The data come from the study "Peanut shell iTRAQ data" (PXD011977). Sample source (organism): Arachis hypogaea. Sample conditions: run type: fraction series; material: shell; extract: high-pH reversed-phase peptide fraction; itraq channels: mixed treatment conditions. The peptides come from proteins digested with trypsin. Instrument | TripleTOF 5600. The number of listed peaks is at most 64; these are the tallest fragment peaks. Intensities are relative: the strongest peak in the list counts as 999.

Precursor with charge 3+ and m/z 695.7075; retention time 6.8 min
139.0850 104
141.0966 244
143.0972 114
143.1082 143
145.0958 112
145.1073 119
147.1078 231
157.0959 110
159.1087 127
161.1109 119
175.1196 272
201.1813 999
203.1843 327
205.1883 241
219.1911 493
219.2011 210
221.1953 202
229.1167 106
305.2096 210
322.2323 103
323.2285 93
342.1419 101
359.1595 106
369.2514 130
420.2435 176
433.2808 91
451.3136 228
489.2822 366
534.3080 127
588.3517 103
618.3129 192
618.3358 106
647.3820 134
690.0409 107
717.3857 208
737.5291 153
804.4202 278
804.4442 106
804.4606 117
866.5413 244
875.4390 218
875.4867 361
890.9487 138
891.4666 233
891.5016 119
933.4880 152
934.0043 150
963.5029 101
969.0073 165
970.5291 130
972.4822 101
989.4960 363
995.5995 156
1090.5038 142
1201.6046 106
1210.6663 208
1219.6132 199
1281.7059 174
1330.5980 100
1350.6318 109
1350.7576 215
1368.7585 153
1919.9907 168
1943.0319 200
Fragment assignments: y4 at 489.2822, y9 at 989.4960, y7 at 804.4202, y1 at 175.1196, b2 at 866.5413, b7-18 at 1350.7576, intact tag at 305.2096, b5 at 1210.6663, y6 at 717.3857, y11 at 1219.6132, y5 at 618.3129, b6 at 1281.7059, b3 at 995.5995, b7 at 1368.7585, precursor-17^3+ at 690.0409, y11-18 at 1201.6046, y9-17 at 972.4822, y12-18 at 1330.5980
Possible identities:
* (+304.21)-K(+304.21)EETNASVELNSR, high
Chemical formula: C73[13C]14H149N25[15N]2O31 | Monoisotopic mass: 2084.1323 Da | Precursor error: -15.2 ppm | Intensity explained: 31% | Order taken from the database: K1-E2, L10-S12